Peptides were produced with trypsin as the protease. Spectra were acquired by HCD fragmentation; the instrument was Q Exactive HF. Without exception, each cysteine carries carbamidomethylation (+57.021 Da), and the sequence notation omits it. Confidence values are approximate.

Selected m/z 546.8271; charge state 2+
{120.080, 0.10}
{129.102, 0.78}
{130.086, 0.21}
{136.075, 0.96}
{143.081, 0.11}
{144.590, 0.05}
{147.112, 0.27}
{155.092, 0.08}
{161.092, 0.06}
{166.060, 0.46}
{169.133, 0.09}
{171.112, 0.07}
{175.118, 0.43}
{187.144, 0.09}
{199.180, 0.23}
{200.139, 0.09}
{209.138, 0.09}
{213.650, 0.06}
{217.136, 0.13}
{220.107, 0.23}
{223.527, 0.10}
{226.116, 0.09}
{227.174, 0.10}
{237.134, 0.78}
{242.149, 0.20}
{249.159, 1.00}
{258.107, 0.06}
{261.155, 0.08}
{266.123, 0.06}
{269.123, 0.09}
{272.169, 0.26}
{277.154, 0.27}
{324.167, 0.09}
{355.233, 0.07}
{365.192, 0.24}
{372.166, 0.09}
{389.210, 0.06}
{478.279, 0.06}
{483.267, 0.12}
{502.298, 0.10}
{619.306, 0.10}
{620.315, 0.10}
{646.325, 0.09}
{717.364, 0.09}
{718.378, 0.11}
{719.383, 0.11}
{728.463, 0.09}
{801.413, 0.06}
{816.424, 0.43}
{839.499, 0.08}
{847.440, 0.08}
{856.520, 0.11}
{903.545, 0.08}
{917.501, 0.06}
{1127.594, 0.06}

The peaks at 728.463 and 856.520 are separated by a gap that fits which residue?
Gap 128.057: glutamine (Q), residue mass 128.059.

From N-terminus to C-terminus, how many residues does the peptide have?
9 amino acid residues.

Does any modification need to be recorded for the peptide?
Negative.

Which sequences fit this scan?
VHQLLLQNK
Est. probability: 99%

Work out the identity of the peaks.
y1-H2O (129.102); b2 (237.134); y1 (147.112); b3 (365.192); y1-NH3 (130.086); y7 (856.520); y4 (502.298); y6 (728.463); a2 (209.138); y2 (261.155); y7-NH3 (839.499); internal-QLL (355.233); b4 (478.279); y3 (389.210)